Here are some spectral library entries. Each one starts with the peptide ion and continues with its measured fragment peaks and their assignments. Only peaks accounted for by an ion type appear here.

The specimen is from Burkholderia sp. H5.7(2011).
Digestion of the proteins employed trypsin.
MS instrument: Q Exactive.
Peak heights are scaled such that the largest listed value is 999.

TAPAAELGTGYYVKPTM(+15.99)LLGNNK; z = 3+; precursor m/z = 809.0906
173.092	377	b2+
240.135	630	APA internal
261.157	198	y2+
272.125	156	AAE internal
285.156	140	LGN internal
323.172	142	b4-H2O+
341.183	250	b4+
369.177	841	PAAE internal
432.220	449	y4+
482.263	359	PAAEL internal
545.309	165	y5+
566.315	131	y10++
658.394	133	y6+
751.728	276	y21+++
752.061	673	y21+++ isotope
807.416	158	y14++
854.458	257	y16-CH4SO++
854.957	298	y16-CH4SO++ isotope
857.942	128	y15++
858.444	200	y15++ isotope
886.457	421	y16++
886.958	775	y16++ isotope
910.995	126	y17-CH4SO++
911.500	255	y17-CH4SO++ isotope
939.526	554	y9-CH4SO+
943.002	318	y17++
943.501	624	y17++ isotope
1003.525	999	y9+
1007.513	208	y18++
1008.021	381	y18++ isotope
1011.038	205	y19-CH4SO++
1011.542	365	y19-CH4SO++ isotope
1043.035	286	y19++
1078.552	208	y20++
1079.059	472	y20++ isotope
1131.619	431	y10+
1230.672	145	y11+
1393.738	120	y12+
ID confidence: 99%

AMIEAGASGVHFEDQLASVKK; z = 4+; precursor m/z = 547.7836
173.093	155	EA-CO internal
175.090	999	a2+
183.077	137	EA-H2O internal
201.088	60	EA internal
203.085	749	b2+
215.139	559	IE-CO internal
217.137	206	MI-CO internal
228.170	76	VK internal
243.134	506	IE internal
245.133	59	MI internal
257.197	69	y2-H2O+
275.209	260	y2+
314.170	67	IEA internal
316.170	120	b3+
374.276	75	y3+
381.189	58	SGVH internal
461.309	284	y4+
529.205	48	HFED internal
532.347	461	y5+
645.432	165	y6+
651.347	349	y11++
700.880	55	y12++
729.390	174	y13++
763.902	77	y14-H2O++
764.398	94	y14-NH3++
772.909	540	y14++
808.425	189	y15++
827.932	63	y16-H2O++
836.938	481	y16++
863.454	64	y17-H2O++
872.456	543	y17++
888.517	90	y8+
927.969	112	y18-H2O++
936.978	192	y18++
1017.562	174	y9+
1164.631	236	y10+
1301.688	161	y11+
ID confidence: 99%